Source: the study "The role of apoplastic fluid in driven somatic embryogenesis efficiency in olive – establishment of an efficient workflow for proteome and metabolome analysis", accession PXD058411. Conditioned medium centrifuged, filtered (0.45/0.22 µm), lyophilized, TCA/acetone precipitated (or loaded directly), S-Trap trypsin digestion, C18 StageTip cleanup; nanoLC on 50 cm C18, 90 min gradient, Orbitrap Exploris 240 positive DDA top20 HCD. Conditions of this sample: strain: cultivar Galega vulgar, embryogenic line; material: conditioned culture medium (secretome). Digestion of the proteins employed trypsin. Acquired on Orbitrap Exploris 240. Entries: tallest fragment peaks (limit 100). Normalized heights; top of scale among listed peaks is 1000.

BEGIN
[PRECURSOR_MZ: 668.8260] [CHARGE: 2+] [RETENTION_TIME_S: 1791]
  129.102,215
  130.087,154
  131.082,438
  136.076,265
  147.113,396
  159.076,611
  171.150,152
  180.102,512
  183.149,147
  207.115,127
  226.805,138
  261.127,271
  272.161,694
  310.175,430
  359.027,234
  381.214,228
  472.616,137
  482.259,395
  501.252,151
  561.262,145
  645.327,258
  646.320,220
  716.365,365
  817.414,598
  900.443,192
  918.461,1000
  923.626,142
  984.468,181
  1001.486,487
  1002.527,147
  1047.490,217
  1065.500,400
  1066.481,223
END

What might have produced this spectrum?
- SALM[Oxidation]TTAYTAYK | 99%

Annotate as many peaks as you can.
* 129.102 = y1-H2O
* 130.087 = y1-NH3
* 131.082 = a2
* 136.076 = Imm-Y
* 147.113 = y1
* 159.076 = b2
* 261.127 = int LM[Oxidation]
* 272.161 = b3
* 310.175 = y2
* 381.214 = y3
* 482.259 = y4
* 645.327 = y5
* 716.365 = y6
* 817.414 = y7
* 900.443 = y8-H2O
* 918.461 = y8
* 1047.490 = y9-H2O
* 1065.500 = y9

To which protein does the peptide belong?
Subtilisin-like protease (OLEA9_A038678, A0A8S0Q1I6), residues 568 to 579; the same sequence is also encoded elsewhere (other genes: 1).

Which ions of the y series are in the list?
y1, y2, y3, y4, y5, y6, y7, y8 and y9.

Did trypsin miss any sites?
No site was missed.